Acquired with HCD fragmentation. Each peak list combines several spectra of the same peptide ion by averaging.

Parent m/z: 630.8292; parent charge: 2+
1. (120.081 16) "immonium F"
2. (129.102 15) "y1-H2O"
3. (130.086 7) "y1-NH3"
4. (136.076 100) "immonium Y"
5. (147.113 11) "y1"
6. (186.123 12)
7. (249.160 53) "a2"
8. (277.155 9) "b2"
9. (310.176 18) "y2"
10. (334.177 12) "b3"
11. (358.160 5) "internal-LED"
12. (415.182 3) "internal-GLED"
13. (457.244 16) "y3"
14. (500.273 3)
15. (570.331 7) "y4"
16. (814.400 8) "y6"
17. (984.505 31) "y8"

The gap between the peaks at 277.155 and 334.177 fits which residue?
The distance between the peaks is 57.022, which fits the residue mass of glycine (G), 57.021.

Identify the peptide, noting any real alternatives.
LYGLEDLFYK
Match confidence: 99%